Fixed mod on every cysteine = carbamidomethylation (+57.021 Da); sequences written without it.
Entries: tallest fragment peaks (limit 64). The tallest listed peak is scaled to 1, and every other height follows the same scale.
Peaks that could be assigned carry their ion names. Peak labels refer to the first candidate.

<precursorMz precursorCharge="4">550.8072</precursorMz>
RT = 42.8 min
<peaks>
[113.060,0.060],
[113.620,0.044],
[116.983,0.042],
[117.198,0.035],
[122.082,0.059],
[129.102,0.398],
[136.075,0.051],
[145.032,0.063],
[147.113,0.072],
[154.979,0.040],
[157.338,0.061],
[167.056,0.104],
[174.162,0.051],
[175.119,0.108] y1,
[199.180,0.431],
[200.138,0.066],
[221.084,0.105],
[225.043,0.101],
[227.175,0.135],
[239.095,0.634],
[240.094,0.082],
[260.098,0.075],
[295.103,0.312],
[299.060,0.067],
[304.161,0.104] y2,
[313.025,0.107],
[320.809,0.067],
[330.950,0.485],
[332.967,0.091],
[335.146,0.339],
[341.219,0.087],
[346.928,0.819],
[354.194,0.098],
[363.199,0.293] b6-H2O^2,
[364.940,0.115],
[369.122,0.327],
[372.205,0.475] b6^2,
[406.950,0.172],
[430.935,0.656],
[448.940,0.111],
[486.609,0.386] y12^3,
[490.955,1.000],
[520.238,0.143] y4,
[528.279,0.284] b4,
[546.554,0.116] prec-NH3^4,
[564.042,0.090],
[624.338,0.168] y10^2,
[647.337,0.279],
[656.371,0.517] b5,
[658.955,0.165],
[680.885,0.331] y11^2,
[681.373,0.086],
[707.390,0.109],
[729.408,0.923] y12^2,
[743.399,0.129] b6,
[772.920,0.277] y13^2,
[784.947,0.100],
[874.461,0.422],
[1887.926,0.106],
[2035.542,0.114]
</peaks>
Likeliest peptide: RELEKSPLTRPLFISEER (high, 90%)
Modified residues: none
Chemical formula: C97H162N28O30
Monoisotopic mass: 2199.2012 Da
Mass error: -0.7 ppm
Share of listed intensity explained: 32%
Taxon: Homo sapiens
Measured neutral mass: 2199.200 Da

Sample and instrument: Sample organism: Homo sapiens. Protein cleavage by trypsin. Fragmentation | HCD.